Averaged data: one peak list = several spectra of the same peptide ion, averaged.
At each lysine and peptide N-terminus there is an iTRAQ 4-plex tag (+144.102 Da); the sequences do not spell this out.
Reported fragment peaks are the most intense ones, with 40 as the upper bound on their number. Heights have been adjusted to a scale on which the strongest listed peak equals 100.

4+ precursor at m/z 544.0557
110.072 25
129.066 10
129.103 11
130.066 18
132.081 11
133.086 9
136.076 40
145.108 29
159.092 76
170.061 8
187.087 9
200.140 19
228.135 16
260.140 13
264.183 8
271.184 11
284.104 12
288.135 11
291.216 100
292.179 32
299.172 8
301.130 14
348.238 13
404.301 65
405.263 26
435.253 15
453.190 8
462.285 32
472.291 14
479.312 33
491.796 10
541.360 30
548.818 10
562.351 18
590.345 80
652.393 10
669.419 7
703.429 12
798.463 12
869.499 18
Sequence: FIGQISTWNLAEQHLK 0.99
Molecular formula: C95[13C]6H157N25[15N]2O26; Calculated mass: 2172.1935 Da; Explained intensity: 78%; Backbone bonds with an ion: 13 of 15
Peak identities: 110.072 = immonium H; 145.108 = whole tag; 159.092 = immonium W; 200.140 = int(NL-CO); 228.135 = int(NL); 260.140 = int(TW-CO); 264.183 = a1; 271.184 = y3++; 288.135 = int(TW); 291.216 = y1; 292.179 = b1; 299.172 = int(IGQ); 301.130 = int(WN); 404.301 = y2; 405.263 = b2; 435.253 = y6++; 462.285 = b3; 491.796 = y7++; 541.360 = y3; 548.818 = y8++; 562.351 = a4; 590.345 = b4; 652.393 = y4-NH3; 669.419 = y4; 703.429 = b5; 798.463 = y5; 869.499 = y6

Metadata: Taxon: Plasmodium falciparum. The fragmentation method was HCD.